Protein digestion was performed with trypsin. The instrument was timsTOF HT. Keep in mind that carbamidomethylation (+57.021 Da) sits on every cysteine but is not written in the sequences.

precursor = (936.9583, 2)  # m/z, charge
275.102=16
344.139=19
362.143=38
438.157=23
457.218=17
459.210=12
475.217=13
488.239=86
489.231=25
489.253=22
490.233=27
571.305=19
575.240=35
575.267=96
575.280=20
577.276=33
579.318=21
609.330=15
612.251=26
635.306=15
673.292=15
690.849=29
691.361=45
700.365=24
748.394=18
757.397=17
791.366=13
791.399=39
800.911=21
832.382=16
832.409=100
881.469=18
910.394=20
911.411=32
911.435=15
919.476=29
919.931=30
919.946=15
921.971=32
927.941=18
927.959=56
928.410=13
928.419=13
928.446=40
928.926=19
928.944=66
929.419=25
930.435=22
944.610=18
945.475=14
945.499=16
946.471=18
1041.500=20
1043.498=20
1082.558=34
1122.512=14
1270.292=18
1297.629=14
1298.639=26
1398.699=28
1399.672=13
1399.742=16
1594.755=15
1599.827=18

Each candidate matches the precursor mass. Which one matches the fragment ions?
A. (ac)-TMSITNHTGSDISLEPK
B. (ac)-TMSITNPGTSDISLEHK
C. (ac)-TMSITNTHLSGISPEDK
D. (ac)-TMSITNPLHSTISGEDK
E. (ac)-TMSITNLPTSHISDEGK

Choice C, (ac)-TMSITNTHLSGISPEDK. Ion types: b and y; matched: 7 for A, 5 for B, 14 for C, 5 for D and 5 for E.

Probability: 0.99
Labelled peaks: 275.102 b2+, 362.143 b3+, 457.218 b4-H2O+, 475.217 b4+, 488.239 y4+, 575.267 y5+, 673.292 b6-NH3+, 690.849 y13-H2O++, 791.366 b7+, 791.399 y15-NH3++, 832.409 y8+, 910.394 b8-H2O+, 927.941 parent-H2O++, 928.419 b8+, 928.446 parent-NH3++, 928.944 parent-NH3++ iso1, 945.499 y9+, 1041.500 b9+, 1082.558 y10+, 1297.629 y12+, 1298.639 b12+, 1398.699 y13+, 1594.755 b15-NH3+